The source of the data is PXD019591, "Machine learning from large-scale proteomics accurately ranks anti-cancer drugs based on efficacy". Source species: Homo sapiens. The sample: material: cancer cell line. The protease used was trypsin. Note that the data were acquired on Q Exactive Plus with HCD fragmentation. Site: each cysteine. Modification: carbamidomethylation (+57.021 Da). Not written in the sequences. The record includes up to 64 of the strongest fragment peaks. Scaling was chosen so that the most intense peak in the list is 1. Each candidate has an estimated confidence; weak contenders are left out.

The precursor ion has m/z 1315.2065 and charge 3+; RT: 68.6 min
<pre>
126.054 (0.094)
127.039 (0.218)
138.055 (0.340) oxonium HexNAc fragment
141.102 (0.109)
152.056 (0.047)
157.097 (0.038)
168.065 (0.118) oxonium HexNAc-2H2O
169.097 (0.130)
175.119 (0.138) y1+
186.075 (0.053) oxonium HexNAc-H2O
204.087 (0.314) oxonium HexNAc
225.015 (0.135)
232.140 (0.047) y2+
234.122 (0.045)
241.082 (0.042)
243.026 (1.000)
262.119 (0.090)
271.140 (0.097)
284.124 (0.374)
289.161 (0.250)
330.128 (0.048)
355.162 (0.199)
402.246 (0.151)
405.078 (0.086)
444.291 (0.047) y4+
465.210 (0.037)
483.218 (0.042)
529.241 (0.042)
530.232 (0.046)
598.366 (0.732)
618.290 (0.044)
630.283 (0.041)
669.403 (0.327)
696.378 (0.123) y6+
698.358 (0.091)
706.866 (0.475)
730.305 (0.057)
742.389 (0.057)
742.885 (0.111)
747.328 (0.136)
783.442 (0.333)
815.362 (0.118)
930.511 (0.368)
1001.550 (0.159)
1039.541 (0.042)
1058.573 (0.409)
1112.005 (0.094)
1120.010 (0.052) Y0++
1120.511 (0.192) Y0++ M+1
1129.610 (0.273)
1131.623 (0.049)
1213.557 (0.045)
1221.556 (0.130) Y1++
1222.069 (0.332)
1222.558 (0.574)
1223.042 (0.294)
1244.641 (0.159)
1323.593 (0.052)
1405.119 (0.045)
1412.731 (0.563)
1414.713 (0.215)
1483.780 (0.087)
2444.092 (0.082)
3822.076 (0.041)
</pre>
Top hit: VTTYCN(+1702.58)ETMTGWVHDVLGR isolated at M+2 (prob. 0.90)
Modified residues: an N-glycan of composition HexNAc2Hex8 on N6; Formula: C160H253N29O81S2; Theoretical neutral mass: 3940.6011 Da; Intensity explained: 14%; Backbone bonds with an ion: 4 of 18; From protein: Dipeptidyl peptidase 1 (CTSC, P53634); Position in protein: 114-132; Species: Homo sapiens; Precursor neutral mass: 3942.598 Da (M+2 peak); Stretches of unproven order: V1-V13, H14-D15, V16-L17